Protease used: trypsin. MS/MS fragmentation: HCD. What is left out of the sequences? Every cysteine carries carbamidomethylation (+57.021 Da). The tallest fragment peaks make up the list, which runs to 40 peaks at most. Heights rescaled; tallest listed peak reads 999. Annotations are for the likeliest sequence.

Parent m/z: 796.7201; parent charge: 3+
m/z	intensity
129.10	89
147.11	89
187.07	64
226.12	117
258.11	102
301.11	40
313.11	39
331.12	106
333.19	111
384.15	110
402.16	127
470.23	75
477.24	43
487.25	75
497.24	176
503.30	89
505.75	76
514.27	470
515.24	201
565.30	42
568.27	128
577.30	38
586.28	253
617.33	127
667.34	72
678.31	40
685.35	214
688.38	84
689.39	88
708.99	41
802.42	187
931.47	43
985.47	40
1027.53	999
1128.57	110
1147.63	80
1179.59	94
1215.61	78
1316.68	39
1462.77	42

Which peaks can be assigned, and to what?
147.11 is y1, 333.19 is y2, 503.30 is y4, 617.33 is y5, 688.38 is y6, 802.42 is y7, 1027.53 is y9, 514.27 is y9(2+), 1128.57 is y10, 1215.61 is y11, 331.12 is b4, 402.16 is b5, 515.24 is b6, 586.28 is b7, 685.35 is b8, 129.10 is y1-H2O, 505.75 is y9-NH3(2+), 313.11 is b4-H2O, 384.15 is b5-H2O, 497.24 is b6-H2O, 568.27 is b7-H2O, 667.34 is b8-H2O, 487.25 is a6, 187.07 is internal-GE, 226.12 is internal-PQ, 258.11 is internal-GEA, 301.11 is internal-AND

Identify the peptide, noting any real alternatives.
SGGEALAVANDSTSTPQNANGLWK (confidence 0.99)